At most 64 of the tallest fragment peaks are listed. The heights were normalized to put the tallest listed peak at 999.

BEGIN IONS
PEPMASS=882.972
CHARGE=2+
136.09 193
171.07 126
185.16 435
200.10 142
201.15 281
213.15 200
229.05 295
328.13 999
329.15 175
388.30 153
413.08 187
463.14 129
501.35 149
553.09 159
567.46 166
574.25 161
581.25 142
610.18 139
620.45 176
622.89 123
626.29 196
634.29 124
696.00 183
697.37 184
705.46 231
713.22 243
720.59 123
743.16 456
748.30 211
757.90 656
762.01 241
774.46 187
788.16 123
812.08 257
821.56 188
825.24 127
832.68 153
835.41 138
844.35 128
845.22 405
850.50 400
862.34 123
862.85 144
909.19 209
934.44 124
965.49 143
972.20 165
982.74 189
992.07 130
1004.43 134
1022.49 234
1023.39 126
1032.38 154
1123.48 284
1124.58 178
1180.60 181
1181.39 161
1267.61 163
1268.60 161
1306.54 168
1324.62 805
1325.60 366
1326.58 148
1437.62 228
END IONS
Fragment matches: 136.09 = imm. Y, 185.16 = a2, 213.15 = b2, 328.13 = b3, 388.30 = y3, 501.35 = y4, 634.29 = y12^2+, 743.16 = b8, 850.50 = y7, 965.49 = y8, 1022.49 = y9, 1023.39 = y9 isotope, 1123.48 = y10, 1124.58 = y10 isotope, 1180.60 = y11, 1267.61 = y12, 1268.60 = y12 isotope, 1324.62 = y13, 1325.60 = y13 isotope, 1437.62 = y14
Peptide candidates:
1) VLDIGSGTGDGYELLKK - near certain
PTMs: none | Formula: C78H129N19O27 | Calculated mass: 1763.9305 Da | Explained intensity: 42% | Cleavages seen: 11 of 16 | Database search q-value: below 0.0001 | From protein: Methyltransferase type 12 (Tery_1776, Q114N9) | Precursor neutral mass: 1763.929 Da | Order not fixed by the main ion series: V1-L2, G11-E13, L15-K17

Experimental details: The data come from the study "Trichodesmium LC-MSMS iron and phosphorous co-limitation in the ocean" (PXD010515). Source organism: Trichodesmium erythraeum IMS101. Sample details: strain: IMS101. Proteolytic enzyme: trypsin. Acquired on Orbitrap Fusion. Fragment m/z values are accurate only to about 0.5.